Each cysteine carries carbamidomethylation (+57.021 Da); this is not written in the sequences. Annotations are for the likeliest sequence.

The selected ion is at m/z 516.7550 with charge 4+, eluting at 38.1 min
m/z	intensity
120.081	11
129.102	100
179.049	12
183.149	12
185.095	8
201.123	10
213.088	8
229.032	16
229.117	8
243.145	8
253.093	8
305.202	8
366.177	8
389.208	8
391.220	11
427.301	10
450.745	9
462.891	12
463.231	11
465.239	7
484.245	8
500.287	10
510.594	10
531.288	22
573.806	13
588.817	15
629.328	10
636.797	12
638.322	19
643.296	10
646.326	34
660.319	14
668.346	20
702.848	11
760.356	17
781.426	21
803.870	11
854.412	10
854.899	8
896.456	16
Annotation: 531.288 = y(4), 668.346 = y(5) +H, 781.426 = y(6) +L, 391.220 = y(6)++, 896.456 = y(7) +D, 573.806 = y(9)++ +IH, 638.322 = y(10)++ +E, 702.848 = y(11)++ +E, 760.356 = y(12)++ +D, 803.870 = y(13)++ +S, 854.412 = y(14)++ +T, 660.319 = b(6), 229.117 = y(2)-H2O, 629.328 = y(10)-H2O++, 643.296 = b(6)-NH3, 366.177 = internal IHD
Leading candidate: KVETSDEEIHDLHQRID [99%]
Chemical formula: C86H138N26O33 | Calculated monoisotopic mass: 2062.9920 Da | Intensity explained: 38% | Cleavages seen: 10 of 16 | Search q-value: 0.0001 | Protein match: Epoxide hydrolase 1 (EPHX1, P07099) | Protein positions: 52-68 | Species: Homo sapiens

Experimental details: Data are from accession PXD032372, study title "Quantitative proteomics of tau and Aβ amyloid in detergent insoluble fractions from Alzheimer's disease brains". This one is from Homo sapiens. Experimental condition: material: frontal cortex; clinical group: Alzheimer's disease. The digestion used Lys-N. For these measurements the instrument was Orbitrap Eclipse and fragmentation was done by HCD.